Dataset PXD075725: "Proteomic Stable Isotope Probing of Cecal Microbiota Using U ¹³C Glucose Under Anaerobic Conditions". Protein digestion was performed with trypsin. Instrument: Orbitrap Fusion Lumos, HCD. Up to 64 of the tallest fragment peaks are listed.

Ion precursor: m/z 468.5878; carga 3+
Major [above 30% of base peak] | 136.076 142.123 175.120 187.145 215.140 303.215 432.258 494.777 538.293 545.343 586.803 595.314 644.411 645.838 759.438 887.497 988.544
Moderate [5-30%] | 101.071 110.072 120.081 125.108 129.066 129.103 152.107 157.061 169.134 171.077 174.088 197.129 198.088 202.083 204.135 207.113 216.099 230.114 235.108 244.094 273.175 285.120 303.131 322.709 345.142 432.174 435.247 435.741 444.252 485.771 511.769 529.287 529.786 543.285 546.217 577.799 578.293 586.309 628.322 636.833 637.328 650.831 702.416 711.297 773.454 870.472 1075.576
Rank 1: LTNSTQDVLEKR
Confidence: 0.99
Modified residues: none
Elemental formula: C58H102N18O22
Theoretical neutral mass: 1402.7416 Da
Share of listed intensity explained: 78%
Cleavages seen: 11 of 11
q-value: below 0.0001
Observed mass: 1402.742 Da
Residues the ladder does not order: none
Labelled peaks: 187.15 -> a2, 595.31 -> y10++, 645.84 -> y11++, 759.44 -> y6, 545.34 -> y4, 538.29 -> y9++, 215.14 -> b2, 887.50 -> y7, 303.22 -> y2, 644.41 -> y5, 494.78 -> y8++, 432.26 -> y3, 175.12 -> y1, 586.80 -> y10-NH3++, 988.54 -> y8, 637.33 -> y11-NH3++, 216.10 -> internal-TN, 202.08 -> internal-NS, 1075.58 -> y9, 435.74 -> y7-NH3++, 636.83 -> y11-H2O++, 174.09 -> internal-NS-CO, 285.12 -> internal-TNS-H2O, 322.71 -> y5++, 197.13 -> b2-H2O, 444.25 -> y7++, 485.77 -> y8-H2O++, 870.47 -> y7-NH3, 586.31 -> y10-H2O++, 303.13 -> internal-TNS, 435.25 -> y7-H2O++, 529.79 -> y9-H2O++ isotope, 345.14 -> internal-TQD, 529.29 -> y9-H2O++, 230.11 -> internal-TQ, 101.07 -> Q immonium, 273.18 -> y4++, 244.09 -> internal-QD, 198.09 -> internal-TN-H2O, 432.17 -> internal-STQD